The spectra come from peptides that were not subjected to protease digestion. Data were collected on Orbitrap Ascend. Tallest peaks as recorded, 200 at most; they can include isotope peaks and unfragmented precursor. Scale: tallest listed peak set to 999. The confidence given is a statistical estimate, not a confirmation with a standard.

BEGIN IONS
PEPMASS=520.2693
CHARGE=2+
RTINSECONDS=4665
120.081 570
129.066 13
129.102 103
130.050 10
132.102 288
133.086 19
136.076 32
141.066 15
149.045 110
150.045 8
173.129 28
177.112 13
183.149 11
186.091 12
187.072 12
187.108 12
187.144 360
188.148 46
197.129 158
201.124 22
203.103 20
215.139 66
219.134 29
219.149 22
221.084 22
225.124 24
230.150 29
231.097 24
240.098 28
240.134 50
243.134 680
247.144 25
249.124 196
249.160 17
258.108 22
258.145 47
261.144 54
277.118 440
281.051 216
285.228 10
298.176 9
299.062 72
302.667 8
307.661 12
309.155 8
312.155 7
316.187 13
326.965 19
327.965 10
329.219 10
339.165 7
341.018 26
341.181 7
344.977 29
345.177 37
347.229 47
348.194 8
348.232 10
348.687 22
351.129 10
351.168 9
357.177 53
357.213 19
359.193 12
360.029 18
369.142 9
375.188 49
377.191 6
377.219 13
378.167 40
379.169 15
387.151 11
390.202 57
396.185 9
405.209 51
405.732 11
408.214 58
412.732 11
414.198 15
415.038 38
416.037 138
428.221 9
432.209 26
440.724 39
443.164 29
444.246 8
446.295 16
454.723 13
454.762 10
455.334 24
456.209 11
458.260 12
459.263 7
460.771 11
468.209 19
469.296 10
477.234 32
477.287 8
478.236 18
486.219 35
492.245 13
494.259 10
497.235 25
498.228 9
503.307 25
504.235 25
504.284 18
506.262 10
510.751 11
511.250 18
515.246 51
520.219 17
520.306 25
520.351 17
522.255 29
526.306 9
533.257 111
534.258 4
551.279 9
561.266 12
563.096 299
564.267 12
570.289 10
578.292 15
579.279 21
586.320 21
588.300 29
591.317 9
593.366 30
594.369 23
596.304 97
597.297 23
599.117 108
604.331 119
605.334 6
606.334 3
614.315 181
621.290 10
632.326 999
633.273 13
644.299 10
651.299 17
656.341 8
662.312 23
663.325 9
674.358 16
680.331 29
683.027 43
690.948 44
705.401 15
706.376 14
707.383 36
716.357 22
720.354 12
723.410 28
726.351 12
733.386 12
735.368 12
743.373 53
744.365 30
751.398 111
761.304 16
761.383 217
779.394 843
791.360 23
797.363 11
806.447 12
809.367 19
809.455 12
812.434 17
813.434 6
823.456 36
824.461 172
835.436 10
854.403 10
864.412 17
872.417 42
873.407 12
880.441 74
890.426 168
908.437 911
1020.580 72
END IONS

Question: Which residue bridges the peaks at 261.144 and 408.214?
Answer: The interval measures 147.070 and matches phenylalanine (F), residue mass 147.068.

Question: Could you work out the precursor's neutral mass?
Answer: (m/z − 1.00728) × 2 = 1038.524 Da.

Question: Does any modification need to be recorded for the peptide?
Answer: No.

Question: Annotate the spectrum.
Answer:
| m/z | ion |
|---|---|
| 120.081 | Imm-F |
| 132.102 | y1 |
| 173.129 | TV-CO internal |
| 201.124 | TV internal |
| 219.149 | VF-CO internal |
| 230.150 | a2 |
| 240.134 | b2-H2O |
| 243.134 | y2-H2O |
| 247.144 | VF internal |
| 249.124 | FE-CO internal |
| 258.145 | b2 |
| 261.144 | y2 |
| 277.118 | FE internal |
| 307.661 | b6-H2O²⁺ |
| 345.177 | b3 |
| 348.194 | TVF internal |
| 375.188 | SSTV internal |
| 390.202 | b7²⁺ |
| 408.214 | y3 |
| 414.198 | b4-H2O |
| 432.209 | b4 |
| 454.723 | b8²⁺ |
| 477.234 | TVFE internal |
| 478.236 | TVFE internal isotope |
| 515.246 | b5-H2O |
| 533.257 | b5 |
| 534.258 | b5 isotope |
| 604.331 | a6 |
| 605.334 | a6 isotope |
| 606.334 | a6 2nd isotope |
| 614.315 | b6-H2O |
| 632.326 | b6 |
| 751.398 | a7 |
| 761.383 | b7-H2O |
| 779.394 | b7 |
| 880.441 | a8 |
| 890.426 | b8-H2O |
| 908.437 | b8 |

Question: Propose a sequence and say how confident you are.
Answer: KESSTVFEL, 99%
Probable co-eluting peptide: TLTEFVKTV (2+), giving b2 215.139, y2 219.134, b3 316.187, y3 347.229, y4 446.295, y5 593.366, y7 823.456